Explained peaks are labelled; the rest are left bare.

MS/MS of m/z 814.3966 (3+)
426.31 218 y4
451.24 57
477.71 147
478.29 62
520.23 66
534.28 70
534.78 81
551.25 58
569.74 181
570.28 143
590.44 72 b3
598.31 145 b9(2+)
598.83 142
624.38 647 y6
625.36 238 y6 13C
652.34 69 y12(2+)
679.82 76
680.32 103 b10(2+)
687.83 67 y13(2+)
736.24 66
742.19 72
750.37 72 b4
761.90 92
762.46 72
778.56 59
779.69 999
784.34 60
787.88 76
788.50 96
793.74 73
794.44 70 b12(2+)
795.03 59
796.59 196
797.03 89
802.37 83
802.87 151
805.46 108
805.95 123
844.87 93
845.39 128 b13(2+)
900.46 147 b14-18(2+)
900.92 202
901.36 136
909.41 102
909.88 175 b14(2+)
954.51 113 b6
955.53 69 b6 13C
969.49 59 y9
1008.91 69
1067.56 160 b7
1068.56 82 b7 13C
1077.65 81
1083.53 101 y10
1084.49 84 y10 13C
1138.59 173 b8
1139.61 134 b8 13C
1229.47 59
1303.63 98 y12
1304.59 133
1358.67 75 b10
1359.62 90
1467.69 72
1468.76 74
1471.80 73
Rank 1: [+304.2071]-ATIC[+57.0215]GM[+15.9949]IAGYNDTEPTPGPR
Probability: 0.99
Mods: a TMTpro tag on the N-terminus, carbamidomethylation on C4 and oxidation on M6; Molecular formula: C97[13C]7H166N26[15N]2O35S2; Precursor mass error: -0.3 ppm; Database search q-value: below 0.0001; Measured neutral mass: 2440.168 Da; Order not shown by the fragments: A1-I3, G5-M6, P15-T16, P17-R20

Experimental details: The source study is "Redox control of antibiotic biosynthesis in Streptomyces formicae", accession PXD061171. Sample from Streptomyces formicae. Conditions of this sample: material: whole-cell biomass; medium: SFM agar; time: 5 days growth. Proteins were digested with trypsin. Spectra from Orbitrap Eclipse, fragmentation method CID. Low-resolution MS/MS; allow 0.5 m/z on fragment masses.